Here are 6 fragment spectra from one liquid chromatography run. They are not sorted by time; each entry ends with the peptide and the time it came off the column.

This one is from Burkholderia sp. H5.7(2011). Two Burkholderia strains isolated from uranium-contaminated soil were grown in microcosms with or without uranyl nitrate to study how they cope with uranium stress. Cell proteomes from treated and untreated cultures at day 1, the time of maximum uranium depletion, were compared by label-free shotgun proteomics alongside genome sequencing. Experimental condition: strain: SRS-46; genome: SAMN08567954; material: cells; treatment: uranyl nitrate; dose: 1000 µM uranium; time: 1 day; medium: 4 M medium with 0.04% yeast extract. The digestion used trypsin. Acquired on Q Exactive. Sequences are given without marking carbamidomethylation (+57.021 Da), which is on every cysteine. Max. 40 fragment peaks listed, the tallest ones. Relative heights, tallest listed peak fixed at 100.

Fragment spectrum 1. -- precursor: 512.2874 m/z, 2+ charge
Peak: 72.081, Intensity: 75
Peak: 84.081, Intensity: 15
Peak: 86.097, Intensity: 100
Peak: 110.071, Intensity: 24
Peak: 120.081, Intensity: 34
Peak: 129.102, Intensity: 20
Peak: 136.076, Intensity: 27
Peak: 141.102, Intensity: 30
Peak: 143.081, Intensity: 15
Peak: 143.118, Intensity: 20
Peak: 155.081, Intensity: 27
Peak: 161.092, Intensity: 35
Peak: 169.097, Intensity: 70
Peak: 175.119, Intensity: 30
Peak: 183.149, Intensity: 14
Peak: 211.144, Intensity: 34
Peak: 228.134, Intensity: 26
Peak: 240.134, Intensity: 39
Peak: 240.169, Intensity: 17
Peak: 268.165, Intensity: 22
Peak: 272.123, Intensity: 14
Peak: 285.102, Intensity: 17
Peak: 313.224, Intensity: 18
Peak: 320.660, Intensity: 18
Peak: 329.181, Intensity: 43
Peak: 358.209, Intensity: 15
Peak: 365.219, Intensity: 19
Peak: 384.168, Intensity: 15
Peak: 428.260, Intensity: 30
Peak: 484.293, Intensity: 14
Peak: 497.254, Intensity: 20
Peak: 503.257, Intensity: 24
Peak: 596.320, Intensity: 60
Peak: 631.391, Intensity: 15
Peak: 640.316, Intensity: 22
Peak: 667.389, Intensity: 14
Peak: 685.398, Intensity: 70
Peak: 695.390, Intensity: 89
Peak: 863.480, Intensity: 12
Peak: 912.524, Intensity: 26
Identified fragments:
- y2 +AA, 161.092
- y4 +PA, 329.181
- b2 +HM(ox), 285.102
- b3 +V, 384.168
- b4 +I, 497.254
- b5 +V, 596.320
- b6 +V, 695.390
- b8 +PA, 863.480
- y2-H2O, 143.081
- b6-CH4SO, 631.391
- internal-PAA, 240.134
- internal-VPA, 268.165
- imm V, 72.081
- imm L/I, 86.097
- imm H, 110.071
Possible identities: {"HM(ox)VIVVPAAA": 0.99}
tR = 32.6 min

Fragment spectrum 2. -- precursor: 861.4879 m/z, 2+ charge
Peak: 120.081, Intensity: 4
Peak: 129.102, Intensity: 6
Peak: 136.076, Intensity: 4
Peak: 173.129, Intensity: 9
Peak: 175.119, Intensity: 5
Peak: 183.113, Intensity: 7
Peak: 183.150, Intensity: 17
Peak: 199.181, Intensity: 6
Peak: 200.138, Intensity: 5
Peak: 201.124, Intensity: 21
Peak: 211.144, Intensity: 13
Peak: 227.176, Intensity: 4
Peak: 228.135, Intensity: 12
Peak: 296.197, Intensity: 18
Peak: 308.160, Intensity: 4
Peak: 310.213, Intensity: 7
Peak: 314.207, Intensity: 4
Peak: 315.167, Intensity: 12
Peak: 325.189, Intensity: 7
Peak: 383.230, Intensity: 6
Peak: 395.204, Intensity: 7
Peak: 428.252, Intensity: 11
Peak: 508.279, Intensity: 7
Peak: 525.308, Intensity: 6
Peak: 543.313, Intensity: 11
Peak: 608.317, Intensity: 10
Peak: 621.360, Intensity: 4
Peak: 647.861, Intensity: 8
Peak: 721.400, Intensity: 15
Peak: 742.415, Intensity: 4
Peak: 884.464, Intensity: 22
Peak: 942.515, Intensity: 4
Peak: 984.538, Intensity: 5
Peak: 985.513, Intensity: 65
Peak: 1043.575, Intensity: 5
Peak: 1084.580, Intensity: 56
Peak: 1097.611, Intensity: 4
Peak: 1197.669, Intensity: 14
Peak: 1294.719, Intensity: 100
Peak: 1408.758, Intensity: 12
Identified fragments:
- y1 +R, 175.119
- y3 +GY, 395.204
- y5 +NV, 608.317
- y6 +L, 721.400
- y7 +Y, 884.464
- y8 +T, 985.513
- y9 +V, 1084.580
- y10 +I, 1197.669
- y11 +P, 1294.719
- y11^2, 647.861
- y12 +N, 1408.758
- b2 +IS, 201.124
- b3 +L, 314.207
- b4 +N, 428.252
- b5 +P, 525.308
- b2-H2O, 183.113
- b3-H2O, 296.197
- b5-NH3, 508.279
- b6-NH3, 621.360
- b9-NH3, 984.538
- a2, 173.129
- internal-PI-CO, 183.150
- internal-LN-CO, 200.138
- internal-PI, 211.144
- internal-LN, 228.135
- internal-PIV, 310.213
- internal-SLN, 315.167
- internal-LNP, 325.189
- imm Y, 136.076
Possible identities: {"ISLNPIVTYLNVGYR": 0.99}
tR = 52.6 min

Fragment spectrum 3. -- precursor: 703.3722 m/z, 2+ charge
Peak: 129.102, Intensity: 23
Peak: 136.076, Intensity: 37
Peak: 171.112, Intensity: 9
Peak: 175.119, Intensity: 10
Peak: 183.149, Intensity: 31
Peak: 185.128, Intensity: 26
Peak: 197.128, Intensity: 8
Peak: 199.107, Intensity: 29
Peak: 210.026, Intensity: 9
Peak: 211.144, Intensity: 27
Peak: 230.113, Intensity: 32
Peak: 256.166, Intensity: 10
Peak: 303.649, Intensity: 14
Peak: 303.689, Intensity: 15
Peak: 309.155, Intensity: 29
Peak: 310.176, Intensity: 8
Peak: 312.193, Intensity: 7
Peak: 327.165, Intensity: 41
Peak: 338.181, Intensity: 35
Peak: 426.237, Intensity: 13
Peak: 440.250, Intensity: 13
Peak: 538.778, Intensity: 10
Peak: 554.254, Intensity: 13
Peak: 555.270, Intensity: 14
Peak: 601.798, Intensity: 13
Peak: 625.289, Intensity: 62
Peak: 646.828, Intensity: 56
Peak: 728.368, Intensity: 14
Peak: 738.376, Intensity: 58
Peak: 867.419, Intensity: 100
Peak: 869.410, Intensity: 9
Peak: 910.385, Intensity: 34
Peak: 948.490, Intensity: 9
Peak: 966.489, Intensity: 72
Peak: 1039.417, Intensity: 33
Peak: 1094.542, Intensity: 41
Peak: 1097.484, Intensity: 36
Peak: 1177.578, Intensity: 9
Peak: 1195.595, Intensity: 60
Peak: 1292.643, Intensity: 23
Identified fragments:
- y1 +R, 175.119
- y2 +Y, 338.181
- y4 +SE, 554.254
- y5 +A, 625.289
- y6 +I, 738.376
- y7 +E, 867.419
- y8 +V, 966.489
- y9 +Q, 1094.542
- y10 +T, 1195.595
- y11 +P, 1292.643
- y11^2, 646.828
- b2 +IP, 211.144
- b3 +T, 312.193
- b4 +Q, 440.250
- y8-H2O, 948.490
- y9-H2O^2, 538.778
- y10-H2O, 1177.578
- a2, 183.149
- internal-PT-CO, 171.112
- internal-IA, 185.128
- internal-PT, 199.107
- internal-TQ, 230.113
- internal-PTQ-H2O, 309.155
- internal-PTQ, 327.165
- internal-PTQV, 426.237
- imm Y, 136.076
Possible identities: {"IPTQVEIASEYR": 0.99}
tR = 36.9 min

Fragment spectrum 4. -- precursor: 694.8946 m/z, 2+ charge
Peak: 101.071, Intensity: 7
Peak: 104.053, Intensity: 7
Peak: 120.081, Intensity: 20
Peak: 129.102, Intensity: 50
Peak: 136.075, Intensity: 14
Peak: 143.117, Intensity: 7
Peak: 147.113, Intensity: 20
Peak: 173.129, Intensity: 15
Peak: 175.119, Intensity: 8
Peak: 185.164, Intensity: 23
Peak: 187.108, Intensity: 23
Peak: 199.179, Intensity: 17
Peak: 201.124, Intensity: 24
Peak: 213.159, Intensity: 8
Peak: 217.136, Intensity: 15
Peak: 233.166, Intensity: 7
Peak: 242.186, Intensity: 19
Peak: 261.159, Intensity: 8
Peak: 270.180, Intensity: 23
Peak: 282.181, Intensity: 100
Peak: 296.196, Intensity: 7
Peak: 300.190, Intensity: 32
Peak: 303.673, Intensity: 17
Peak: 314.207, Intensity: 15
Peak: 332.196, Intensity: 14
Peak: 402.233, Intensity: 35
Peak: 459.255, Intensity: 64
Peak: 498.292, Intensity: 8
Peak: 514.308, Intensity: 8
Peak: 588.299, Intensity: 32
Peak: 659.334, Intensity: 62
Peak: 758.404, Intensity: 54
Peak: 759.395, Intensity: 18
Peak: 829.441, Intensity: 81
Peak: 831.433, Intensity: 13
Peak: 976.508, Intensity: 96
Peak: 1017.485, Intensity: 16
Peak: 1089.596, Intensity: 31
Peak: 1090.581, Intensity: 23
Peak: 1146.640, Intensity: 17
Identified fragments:
- y1 +K, 147.113
- y4 +PSA, 402.233
- y5 +G, 459.255
- y6 +E, 588.299
- y7 +A, 659.334
- y8 +V, 758.404
- y9 +A, 829.441
- y10 +F, 976.508
- y11 +L, 1089.596
- b2 +VS, 187.108
- b3 +I, 300.190
- y1-H2O, 129.102
- y2-NH3, 201.124
- b3-H2O, 282.181
- internal-LF-CO, 233.166
- internal-LF, 261.159
- internal-SIL-H2O, 296.196
- internal-SIL, 314.207
- internal-LFA, 332.196
- imm F, 120.081
Possible identities: {"VSILFAVAEGPSAK": 0.99}
tR = 45.5 min

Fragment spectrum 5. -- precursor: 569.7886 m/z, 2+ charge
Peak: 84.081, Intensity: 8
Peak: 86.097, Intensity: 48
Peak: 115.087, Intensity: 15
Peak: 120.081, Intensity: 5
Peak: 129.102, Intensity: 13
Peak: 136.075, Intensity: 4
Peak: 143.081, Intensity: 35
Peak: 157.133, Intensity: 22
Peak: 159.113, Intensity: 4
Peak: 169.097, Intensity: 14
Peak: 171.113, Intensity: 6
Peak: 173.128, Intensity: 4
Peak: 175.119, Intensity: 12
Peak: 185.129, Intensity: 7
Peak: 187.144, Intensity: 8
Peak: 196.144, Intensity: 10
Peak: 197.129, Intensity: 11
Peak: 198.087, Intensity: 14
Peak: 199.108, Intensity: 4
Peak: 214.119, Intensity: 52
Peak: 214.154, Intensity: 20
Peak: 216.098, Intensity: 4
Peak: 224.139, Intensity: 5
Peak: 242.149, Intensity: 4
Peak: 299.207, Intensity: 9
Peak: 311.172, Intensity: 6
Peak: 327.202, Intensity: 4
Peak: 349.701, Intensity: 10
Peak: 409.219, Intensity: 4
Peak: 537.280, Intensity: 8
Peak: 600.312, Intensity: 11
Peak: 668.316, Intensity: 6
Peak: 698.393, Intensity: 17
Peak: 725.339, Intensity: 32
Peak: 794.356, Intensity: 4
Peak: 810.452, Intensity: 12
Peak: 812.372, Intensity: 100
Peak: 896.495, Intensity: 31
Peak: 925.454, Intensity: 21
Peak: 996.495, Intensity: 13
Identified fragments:
- y1 +R, 175.119
- y3 +AY, 409.219
- y4 +Q, 537.280
- y5 +M, 668.316
- y6 +G, 725.339
- y7 +S, 812.372
- y8 +I, 925.454
- y9 +A, 996.495
- b2 +AA, 143.081
- b3 +A, 214.119
- b4 +I, 327.202
- y7-H2O, 794.356
- a2, 115.087
- a4, 299.207
- internal-AI-CO, 157.133
- internal-AI, 185.129
- imm L/I, 86.097
- imm Y, 136.075
Possible identities: {"AAAISGMQAYR": 0.99}
tR = 29.5 min

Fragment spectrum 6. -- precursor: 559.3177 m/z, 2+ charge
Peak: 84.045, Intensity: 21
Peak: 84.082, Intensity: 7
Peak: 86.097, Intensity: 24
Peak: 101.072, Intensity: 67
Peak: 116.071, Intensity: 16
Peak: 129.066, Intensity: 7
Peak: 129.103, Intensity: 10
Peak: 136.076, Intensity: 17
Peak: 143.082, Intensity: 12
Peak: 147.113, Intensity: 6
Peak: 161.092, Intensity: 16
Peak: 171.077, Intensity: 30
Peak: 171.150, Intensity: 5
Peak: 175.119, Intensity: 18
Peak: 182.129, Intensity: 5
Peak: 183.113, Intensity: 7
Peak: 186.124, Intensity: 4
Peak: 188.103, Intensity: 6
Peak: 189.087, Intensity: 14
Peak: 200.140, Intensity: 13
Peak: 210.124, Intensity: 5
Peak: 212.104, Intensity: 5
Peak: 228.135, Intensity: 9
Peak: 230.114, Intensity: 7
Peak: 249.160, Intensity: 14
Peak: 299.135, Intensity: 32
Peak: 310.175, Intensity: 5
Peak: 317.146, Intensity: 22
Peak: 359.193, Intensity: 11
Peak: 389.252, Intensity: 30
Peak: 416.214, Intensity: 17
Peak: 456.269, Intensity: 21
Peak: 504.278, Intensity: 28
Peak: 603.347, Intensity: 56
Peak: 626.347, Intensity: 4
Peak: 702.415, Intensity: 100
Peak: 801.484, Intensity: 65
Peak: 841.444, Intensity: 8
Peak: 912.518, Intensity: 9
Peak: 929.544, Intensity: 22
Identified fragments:
- y1 +R, 175.119
- y3 +TI, 389.252
- y4 +D, 504.278
- y5 +V, 603.347
- y6 +V, 702.415
- y7 +V, 801.484
- y8 +Q, 929.544
- b2 +ST, 189.087
- b3 +Q, 317.146
- b4 +V, 416.214
- y8-NH3, 912.518
- y8-H2O^2, 456.269
- b2-H2O, 171.077
- b3-H2O, 299.135
- a2, 161.092
- internal-QV-CO, 200.140
- internal-TQ-H2O, 212.104
- internal-QV, 228.135
- internal-TQ, 230.114
- imm Q-NH3, 84.045
- imm L/I, 86.097
- imm Q, 101.072
Possible identities: {"STQVVVDTIR": 0.99}
tR = 29.7 min